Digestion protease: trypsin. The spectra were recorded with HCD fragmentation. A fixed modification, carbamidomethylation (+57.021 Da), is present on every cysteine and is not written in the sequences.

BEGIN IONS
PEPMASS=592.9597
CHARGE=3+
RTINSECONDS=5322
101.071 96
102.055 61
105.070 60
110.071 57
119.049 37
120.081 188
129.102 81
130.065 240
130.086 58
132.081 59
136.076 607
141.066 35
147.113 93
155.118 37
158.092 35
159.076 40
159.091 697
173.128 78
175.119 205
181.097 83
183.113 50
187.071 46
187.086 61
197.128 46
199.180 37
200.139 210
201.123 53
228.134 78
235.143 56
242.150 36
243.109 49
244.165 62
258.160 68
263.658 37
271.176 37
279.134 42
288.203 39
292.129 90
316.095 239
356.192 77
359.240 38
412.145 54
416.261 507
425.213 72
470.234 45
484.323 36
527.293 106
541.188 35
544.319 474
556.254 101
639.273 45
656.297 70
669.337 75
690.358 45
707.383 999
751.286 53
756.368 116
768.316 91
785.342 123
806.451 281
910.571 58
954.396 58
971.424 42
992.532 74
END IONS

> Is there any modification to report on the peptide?
Yes, the peptide is modified: deamidation on N5.

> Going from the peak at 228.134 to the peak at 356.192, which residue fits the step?
With a residue mass of 128.059, glutamine (Q) matches the gap of 128.058.

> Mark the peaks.
101.071 Imm-Q, 102.055 Imm-E, 136.076 Imm-Y, 158.092 y1-NH3, 159.076 int N[Deamidated]A-CO, 159.091 Imm-W, 175.119 y1, 187.071 int N[Deamidated]A, 200.139 a2, 228.134 b2, 242.150 int LQ, 243.109 int QN, 271.176 y2-NH3, 288.203 y2, 292.129 int YQ, 356.192 b3, 359.240 y3, 416.261 y4, 470.234 b4, 527.293 y5-NH3, 544.319 y5, 639.273 b6-NH3, 656.297 b6, 690.358 y6-NH3, 707.383 y6, 768.316 b7-NH3, 785.342 b7, 806.451 y7, 954.396 b8-NH3, 971.424 b8, 992.532 y8

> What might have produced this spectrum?
NLQNN[Deamidated]AEWVYQGAIR
ID confidence: 85%
Also possible: NLQN[Deamidated]NAEWVYQGAIR (prob. 15%)
The fragments leave the site open.